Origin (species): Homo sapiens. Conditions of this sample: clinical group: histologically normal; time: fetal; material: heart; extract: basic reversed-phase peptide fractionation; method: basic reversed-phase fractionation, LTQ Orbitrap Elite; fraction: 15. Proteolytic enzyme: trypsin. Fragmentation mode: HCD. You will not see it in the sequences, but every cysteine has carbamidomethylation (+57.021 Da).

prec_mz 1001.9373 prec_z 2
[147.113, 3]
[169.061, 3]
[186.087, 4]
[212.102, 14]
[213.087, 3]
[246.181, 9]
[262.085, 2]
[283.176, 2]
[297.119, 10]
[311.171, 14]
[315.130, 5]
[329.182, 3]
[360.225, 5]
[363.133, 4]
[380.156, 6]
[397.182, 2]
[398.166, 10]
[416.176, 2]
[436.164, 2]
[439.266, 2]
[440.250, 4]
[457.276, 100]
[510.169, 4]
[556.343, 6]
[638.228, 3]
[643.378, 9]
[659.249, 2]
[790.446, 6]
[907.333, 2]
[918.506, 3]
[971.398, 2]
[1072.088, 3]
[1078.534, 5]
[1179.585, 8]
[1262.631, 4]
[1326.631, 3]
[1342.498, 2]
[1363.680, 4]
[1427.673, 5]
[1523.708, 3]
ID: EGQTCTM(+15.99)TCQFSVPNVK
Confidence in the match: very strong
Mods: oxidation on M7; Elemental formula: C81H131N23O30S3; Calculated mass: 2001.8594 Da; Mass error: +0.3 ppm; Intensity explained: 89%; Bonds covered: 14 of 16; Organism: Homo sapiens; Observed mass: 2001.860 Da; Residues whose order the peaks leave open: E1-Q3
Explained peaks:
[147.113, 3] y1
[169.061, 3] b2-18
[186.087, 4] int GQ
[212.102, 14] int PN
[213.087, 3] ?
[246.181, 9] y2
[262.085, 2] int TC
[283.176, 2] ?
[297.119, 10] b3-18
[311.171, 14] int VPN
[315.130, 5] b3
[329.182, 3] ?
[360.225, 5] y3
[363.133, 4] int TCT
[380.156, 6] ?
[397.182, 2] ?
[398.166, 10] b4-18
[416.176, 2] b4
[436.164, 2] int CQF
[439.266, 2] y4-18
[440.250, 4] y4-17
[457.276, 100] y4
[510.169, 4] int TCTM(+15.99)
[556.343, 6] y5
[638.228, 3] ?
[643.378, 9] y6
[659.249, 2] b6-18
[790.446, 6] y7
[907.333, 2] b8-18
[918.506, 3] y8
[971.398, 2] ?
[1072.088, 3] ?
[1078.534, 5] y9
[1179.585, 8] y10
[1262.631, 4] ?
[1326.631, 3] y11
[1342.498, 2] b11-18
[1363.680, 4] ?
[1427.673, 5] y12
[1523.708, 3] y13-64